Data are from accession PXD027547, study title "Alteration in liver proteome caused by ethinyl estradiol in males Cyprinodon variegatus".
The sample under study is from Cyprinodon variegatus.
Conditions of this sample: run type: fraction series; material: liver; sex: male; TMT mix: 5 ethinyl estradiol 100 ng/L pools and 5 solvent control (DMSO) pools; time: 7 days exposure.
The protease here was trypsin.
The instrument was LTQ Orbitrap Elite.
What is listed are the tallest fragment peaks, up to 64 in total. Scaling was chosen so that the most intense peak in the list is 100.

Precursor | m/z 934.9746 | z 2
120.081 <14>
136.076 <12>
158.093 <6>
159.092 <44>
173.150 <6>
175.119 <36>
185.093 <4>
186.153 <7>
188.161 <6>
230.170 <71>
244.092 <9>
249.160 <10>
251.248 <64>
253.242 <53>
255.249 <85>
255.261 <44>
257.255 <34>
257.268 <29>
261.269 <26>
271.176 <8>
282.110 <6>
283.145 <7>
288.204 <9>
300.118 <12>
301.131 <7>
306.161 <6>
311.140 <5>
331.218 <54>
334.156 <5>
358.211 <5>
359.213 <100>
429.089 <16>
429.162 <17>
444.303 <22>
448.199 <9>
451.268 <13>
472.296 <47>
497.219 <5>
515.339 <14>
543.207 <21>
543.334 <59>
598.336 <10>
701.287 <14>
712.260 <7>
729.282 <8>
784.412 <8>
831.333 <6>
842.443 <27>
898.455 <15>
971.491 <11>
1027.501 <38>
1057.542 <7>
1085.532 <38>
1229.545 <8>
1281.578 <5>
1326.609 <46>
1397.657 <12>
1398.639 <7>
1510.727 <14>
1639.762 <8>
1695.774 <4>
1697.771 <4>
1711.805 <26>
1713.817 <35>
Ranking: {"[TMT6plex]-ELAPSDENWFYIR": "99%"}
PTMs: a TMT 6/10/11-plex tag on the N-terminus
Theoretical neutral mass: 1867.9308 Da
Explained intensity: 63%
Backbone bonds with an ion: 11 of 12
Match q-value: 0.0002
From protein: Small ribosomal subunit protein eS19 (A0A3Q2EAQ2)
Location: 44-56
Observed mass: 1867.935 Da
Residues whose order the peaks leave open: S5-D6
Interpreted peaks: 120.081 (immonium F); 136.076 (immonium Y); 158.093 (y1-NH3); 159.092 (immonium W); 175.119 (y1); 185.093 (internal PS); 230.170 (cleaved tag); 244.092 (internal EN); 271.176 (y2-NH3); 282.110 (internal PSD-H2O); 283.145 (internal FY-CO); 288.204 (y2); 300.118 (internal PSD); 301.131 (internal NW); 306.161 (internal WF-CO); 311.140 (internal FY); 331.218 (a1); 334.156 (internal WF); 359.213 (b1); 429.162 (internal PSDE); 444.303 (a2); 448.199 (internal NWF); 451.268 (y3); 472.296 (b2); 497.219 (internal WFY); 515.339 (a3); 543.207 (internal PSDEN); 543.334 (b3); 598.336 (y4); 729.282 (internal PSDENW); 784.412 (y5); 842.443 (b6); 898.455 (y6); 971.491 (b7); 1027.501 (y7); 1057.542 (a8); 1085.532 (b8); 1229.545 (y9); 1326.609 (y10); 1397.657 (y11); 1510.727 (y12)